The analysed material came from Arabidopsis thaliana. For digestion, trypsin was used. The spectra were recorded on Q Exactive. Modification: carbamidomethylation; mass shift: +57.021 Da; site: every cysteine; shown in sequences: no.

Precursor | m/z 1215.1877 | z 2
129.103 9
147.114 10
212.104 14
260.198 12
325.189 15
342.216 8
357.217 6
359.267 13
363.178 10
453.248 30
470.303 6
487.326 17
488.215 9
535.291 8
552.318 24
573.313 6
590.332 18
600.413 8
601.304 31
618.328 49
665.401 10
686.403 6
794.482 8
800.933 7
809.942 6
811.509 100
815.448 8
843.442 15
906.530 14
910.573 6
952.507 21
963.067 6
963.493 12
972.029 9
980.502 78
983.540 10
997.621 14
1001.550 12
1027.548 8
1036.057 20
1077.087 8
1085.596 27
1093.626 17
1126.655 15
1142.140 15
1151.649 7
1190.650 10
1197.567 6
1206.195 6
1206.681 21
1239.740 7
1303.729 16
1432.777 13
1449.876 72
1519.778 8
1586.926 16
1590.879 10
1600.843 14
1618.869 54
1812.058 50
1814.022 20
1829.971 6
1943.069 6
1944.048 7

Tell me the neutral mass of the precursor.
Neutral mass = 2 × (m/z − 1.00728) = 2428.361 Da.

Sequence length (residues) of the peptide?
21 residues.

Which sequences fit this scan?
KDFNLPQHPLIESVPNLQVIK
Estimated confidence: near certain
Other contenders: none close

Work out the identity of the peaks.
| m/z | ion |
|---|---|
| 129.103 | y1-H2O |
| 147.114 | y1 |
| 212.104 | int(PN) |
| 260.198 | y2 |
| 325.189 | int(NLP) |
| 359.267 | y3 |
| 363.178 | int(PQH) |
| 453.248 | int(NLPQ) |
| 470.303 | y4-NH3 |
| 487.326 | y4 |
| 488.215 | b4-NH3 |
| 552.318 | int(PNLQV) |
| 590.332 | a5 |
| 600.413 | y5 |
| 601.304 | b5-NH3 |
| 618.328 | b5 |
| 665.401 | int(PNLQVI) |
| 686.403 | int(PQHPLI) |
| 794.482 | y7-NH3 |
| 800.933 | b14-H2O^2 |
| 809.942 | b14^2 |
| 811.509 | y7 |
| 815.448 | a7 |
| 843.442 | b7 |
| 906.530 | y16^2 |
| 910.573 | y8 |
| 952.507 | a8 |
| 963.067 | y17^2 |
| 972.029 | b17^2 |
| 980.502 | b8 |
| 997.621 | y9 |
| 1027.548 | b18-NH3^2 |
| 1036.057 | b18^2 |
| 1077.087 | b19-NH3^2 |
| 1085.596 | b19^2 |
| 1093.626 | y19^2 |
| 1126.655 | y10 |
| 1142.140 | b20^2 |
| 1190.650 | b10 |
| 1206.195 | prec-H2O^2 |
| 1206.681 | prec-NH3^2 |
| 1239.740 | y11 |
| 1303.729 | b11 |
| 1432.777 | b12 |
| 1449.876 | y13 |
| 1519.778 | b13 |
| 1586.926 | y14 |
| 1590.879 | a14 |
| 1600.843 | b14-H2O |
| 1618.869 | b14 |
| 1812.058 | y16 |
| 1829.971 | b16 |
| 1943.069 | b17 |

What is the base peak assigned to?
Assignment for m/z 811.509: y7, i.e. the last 7 residues (PNLQVIK), charge 1+.

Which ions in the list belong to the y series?
y1, y2, y3, y4, y5, y7, y8, y9, y10, y11, y13, y14, y16, y17 and y19.

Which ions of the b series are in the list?
b5, b7, b8, b10, b11, b12, b13, b14, b16, b17, b18, b19 and b20.